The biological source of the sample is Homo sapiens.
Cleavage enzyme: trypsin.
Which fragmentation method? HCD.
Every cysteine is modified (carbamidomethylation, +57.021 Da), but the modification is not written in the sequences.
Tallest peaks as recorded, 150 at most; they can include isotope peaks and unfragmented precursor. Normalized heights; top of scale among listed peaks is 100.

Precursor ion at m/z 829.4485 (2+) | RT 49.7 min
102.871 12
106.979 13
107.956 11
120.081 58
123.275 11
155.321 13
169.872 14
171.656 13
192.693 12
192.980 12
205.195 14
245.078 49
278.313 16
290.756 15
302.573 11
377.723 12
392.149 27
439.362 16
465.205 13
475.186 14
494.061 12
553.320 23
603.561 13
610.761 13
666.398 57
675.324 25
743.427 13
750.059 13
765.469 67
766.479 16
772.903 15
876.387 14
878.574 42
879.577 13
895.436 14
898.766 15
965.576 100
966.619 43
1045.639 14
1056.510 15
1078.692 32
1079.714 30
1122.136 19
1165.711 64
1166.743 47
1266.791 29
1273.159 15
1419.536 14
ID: EDFTSLSLVLYSRK
Assignment confidence: highly likely
Chemical formula: C75H120N18O24; Precursor mass error: +6.1 ppm; Matched intensity: 44%; Backbone bonds with an ion: 8 of 13; Source protein: Vitamin D-binding protein (GC, P02774); Location: 38-51; Observed mass: 1656.882 Da; Order not fixed by the main ion series: E1-D2, S7-L8, Y11-K14
Peak assignments: 120.08 immonium F | 245.08 b2 | 392.15 b3 | 475.19 b4-H2O | 553.32 y4 | 666.40 y5 | 765.47 y6 | 766.48 y6 iso1 | 965.58 y8 | 1078.69 y9 | 1165.71 y10